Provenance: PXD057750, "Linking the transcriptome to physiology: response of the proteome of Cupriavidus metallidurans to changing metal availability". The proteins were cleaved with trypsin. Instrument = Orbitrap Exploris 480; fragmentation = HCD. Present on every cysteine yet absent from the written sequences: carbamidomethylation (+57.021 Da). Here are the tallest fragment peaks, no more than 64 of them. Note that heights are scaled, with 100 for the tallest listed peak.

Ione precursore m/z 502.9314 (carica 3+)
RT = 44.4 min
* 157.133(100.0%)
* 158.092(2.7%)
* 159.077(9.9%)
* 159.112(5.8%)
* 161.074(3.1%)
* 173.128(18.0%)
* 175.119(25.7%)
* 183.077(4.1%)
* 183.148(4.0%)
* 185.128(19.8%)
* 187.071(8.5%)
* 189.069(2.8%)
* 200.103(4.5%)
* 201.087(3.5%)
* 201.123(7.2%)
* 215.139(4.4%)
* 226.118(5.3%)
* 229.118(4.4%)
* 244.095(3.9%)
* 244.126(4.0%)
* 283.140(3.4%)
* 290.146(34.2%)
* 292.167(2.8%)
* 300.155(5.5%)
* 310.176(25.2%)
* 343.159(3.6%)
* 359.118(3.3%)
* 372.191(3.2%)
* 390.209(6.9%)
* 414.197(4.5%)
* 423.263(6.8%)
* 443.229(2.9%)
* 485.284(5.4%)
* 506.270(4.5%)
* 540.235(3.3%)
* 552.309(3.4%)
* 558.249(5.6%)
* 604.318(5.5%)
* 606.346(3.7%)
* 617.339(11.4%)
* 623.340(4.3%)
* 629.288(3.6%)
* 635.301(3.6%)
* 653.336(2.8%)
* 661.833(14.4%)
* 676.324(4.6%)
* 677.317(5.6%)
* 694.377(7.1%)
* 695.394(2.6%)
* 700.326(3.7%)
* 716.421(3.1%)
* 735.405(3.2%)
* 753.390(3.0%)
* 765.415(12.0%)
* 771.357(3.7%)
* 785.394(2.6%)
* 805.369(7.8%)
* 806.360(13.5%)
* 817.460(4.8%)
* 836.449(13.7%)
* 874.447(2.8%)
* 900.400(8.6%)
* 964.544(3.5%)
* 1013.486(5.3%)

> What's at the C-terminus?
Lysine, symbol K.

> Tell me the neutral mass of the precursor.
The neutral mass is 1505.772 Da, from (m/z − 1.00728) × 3.

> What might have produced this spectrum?
AIDAGDKAAAAEIYK
Reliability: 99%

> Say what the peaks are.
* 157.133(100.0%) [a2]
* 158.092(2.7%) [?]
* 159.077(9.9%) [DA-CO internal]
* 159.112(5.8%) [?]
* 161.074(3.1%) [?]
* 173.128(18.0%) [?]
* 175.119(25.7%) [?]
* 183.077(4.1%) [AE-H2O internal]
* 183.148(4.0%) [?]
* 185.128(19.8%) [b2]
* 187.071(8.5%) [DA internal]
* 189.069(2.8%) [?]
* 200.103(4.5%) [?]
* 201.087(3.5%) [AE internal]
* 201.123(7.2%) [ID-CO internal]
* 215.139(4.4%) [?]
* 226.118(5.3%) [?]
* 229.118(4.4%) [ID internal]
* 244.095(3.9%) [?]
* 244.126(4.0%) [?]
* 283.140(3.4%) [?]
* 290.146(34.2%) [?]
* 292.167(2.8%) [y2-H2O]
* 300.155(5.5%) [b3]
* 310.176(25.2%) [y2]
* 343.159(3.6%) [AAAE internal]
* 359.118(3.3%) [DAGD internal]
* 372.191(3.2%) [?]
* 390.209(6.9%) [?]
* 414.197(4.5%) [?]
* 423.263(6.8%) [y3]
* 443.229(2.9%) [?]
* 485.284(5.4%) [?]
* 506.270(4.5%) [?]
* 540.235(3.3%) [?]
* 552.309(3.4%) [?]
* 558.249(5.6%) [?]
* 604.318(5.5%) [y12²⁺]
* 606.346(3.7%) [?]
* 617.339(11.4%) [?]
* 623.340(4.3%) [y5]
* 629.288(3.6%) [?]
* 635.301(3.6%) [?]
* 653.336(2.8%) [?]
* 661.833(14.4%) [y13²⁺]
* 676.324(4.6%) [?]
* 677.317(5.6%) [?]
* 694.377(7.1%) [y6]
* 695.394(2.6%) [?]
* 700.326(3.7%) [?]
* 716.421(3.1%) [?]
* 735.405(3.2%) [?]
* 753.390(3.0%) [?]
* 765.415(12.0%) [y7]
* 771.357(3.7%) [?]
* 785.394(2.6%) [?]
* 805.369(7.8%) [?]
* 806.360(13.5%) [?]
* 817.460(4.8%) [?]
* 836.449(13.7%) [y8]
* 874.447(2.8%) [?]
* 900.400(8.6%) [?]
* 964.544(3.5%) [y9]
* 1013.486(5.3%) [?]